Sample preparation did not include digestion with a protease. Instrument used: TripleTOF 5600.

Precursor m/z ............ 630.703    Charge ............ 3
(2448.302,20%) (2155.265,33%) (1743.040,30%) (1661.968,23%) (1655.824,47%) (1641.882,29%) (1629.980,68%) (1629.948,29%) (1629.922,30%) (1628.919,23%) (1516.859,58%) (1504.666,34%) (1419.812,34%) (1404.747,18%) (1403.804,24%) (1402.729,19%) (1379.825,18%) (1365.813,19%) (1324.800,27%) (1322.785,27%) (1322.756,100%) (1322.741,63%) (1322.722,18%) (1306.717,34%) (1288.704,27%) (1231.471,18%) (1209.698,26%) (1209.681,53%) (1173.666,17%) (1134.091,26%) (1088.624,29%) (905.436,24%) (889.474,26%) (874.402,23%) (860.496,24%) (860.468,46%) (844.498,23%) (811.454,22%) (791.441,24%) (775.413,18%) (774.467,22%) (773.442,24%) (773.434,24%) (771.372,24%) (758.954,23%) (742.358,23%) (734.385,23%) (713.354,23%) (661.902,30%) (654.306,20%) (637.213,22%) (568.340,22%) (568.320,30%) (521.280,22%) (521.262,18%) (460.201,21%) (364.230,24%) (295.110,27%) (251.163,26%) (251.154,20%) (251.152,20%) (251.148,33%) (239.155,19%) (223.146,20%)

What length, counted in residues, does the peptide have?
Number of residues: 17.

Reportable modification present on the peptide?
No modification to report.

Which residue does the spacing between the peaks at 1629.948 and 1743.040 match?
Peak-to-peak difference 113.092; matches leucine or isoleucine (L/I), residue mass 113.084.

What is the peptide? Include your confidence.
LHLVSTTKTEVIPPLIE
Confidence in the match: almost certain, 98%

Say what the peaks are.
m/z 1322.756: b12+
m/z 1516.859: b14+
m/z 1209.681: b11+
m/z 1419.812: b13+
m/z 1743.040: b16+
m/z 1629.948: b15+
m/z 364.230: b3+
m/z 758.954: b14++
m/z 568.340: y5+
m/z 251.152: b2+
m/z 223.146: b4-H2O++

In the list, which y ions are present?
y5.

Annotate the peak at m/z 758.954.
You are looking at b14++ at m/z 758.954, which corresponds to the first 14 residues (LHLVSTTKTEVIPP), charge 2+.